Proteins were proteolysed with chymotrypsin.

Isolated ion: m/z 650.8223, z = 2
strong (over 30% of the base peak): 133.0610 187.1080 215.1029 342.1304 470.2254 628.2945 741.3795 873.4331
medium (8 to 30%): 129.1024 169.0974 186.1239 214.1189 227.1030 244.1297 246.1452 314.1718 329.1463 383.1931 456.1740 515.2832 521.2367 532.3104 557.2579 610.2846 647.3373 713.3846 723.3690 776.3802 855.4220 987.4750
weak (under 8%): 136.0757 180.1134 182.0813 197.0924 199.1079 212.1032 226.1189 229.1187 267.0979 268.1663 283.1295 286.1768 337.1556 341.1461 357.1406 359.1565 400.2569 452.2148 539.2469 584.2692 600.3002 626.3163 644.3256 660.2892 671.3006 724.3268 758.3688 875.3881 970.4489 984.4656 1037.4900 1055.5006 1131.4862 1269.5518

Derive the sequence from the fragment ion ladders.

The neutral mass of the precursor (m/z 650.8223, 2+) is 1299.630 Da.

Beginning at water plus a proton (19.018), read the y ions from the C-terminus:
y1 133.0610: +114.0432 = N
y2 246.1452: +113.0842 = L/I
y(n) 532.3104: +286.1652 = an open gap
y(n) 647.3373: +115.0269 = D
y(n) 776.3802: +129.0429 = E
y(n) 873.4331: +97.0529 = P
y(n) 987.4750: +114.0419 = N
How far from the last y ion to MH+? 313.16 = an open gap

b ladder from the N-terminus, baseline proton = 1.007:
b2 215.1029: +214.0956 = a gap that fits D + V (order open)
b3 314.1718: +99.0689 = V
b(n) 984.4656: +670.2938 = an open gap
b(n) 1055.5006: +71.0350 = A
Remaining mass between the last b ion and MH+ - H2O: 227.13 = a gap that fits A + R, or L/I + N, or Q + V (order open)

The complement of y 532.3104 lies 215.13 from b 984.4656: a gap that fits K + S (order open)

From these steps alone: [gap 214.0956]VNPED[gap 215.13]ALN. L stands for leucine or isoleucine, which have the same mass.

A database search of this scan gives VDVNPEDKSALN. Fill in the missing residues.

VD accounts for the 214.0956 gap (calc. 214.095).
KS accounts for the 215.13 gap (calc. 215.127).
Whole peptide: calculated 1299.631 Da, measured 1299.630.

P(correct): 0.99
Peaks accounted for:
133.0610: y1
186.1239: int VN-CO
187.1080: a2
197.0924: b2-H2O
199.1079: int PE-CO
212.1032: int NP
214.1189: int VN
215.1029: b2
227.1030: int PE
229.1187: y2-NH3
244.1297: int DK
246.1452: y2
286.1768: a3
314.1718: b3
329.1463: int DVN
341.1461: int NPE
342.1304: int PED
400.2569: int KSAL
456.1740: int NPED
470.2254: int PEDK
515.2832: y5-NH3
532.3104: y5
557.2579: int PEDKS
628.2945: int PEDKSA
647.3373: y6
758.3688: y7-H2O
776.3802: y7
855.4220: y8-H2O
873.4331: y8
970.4489: y9-NH3
984.4656: b9
987.4750: y9
1037.4900: b10-H2O
1055.5006: b10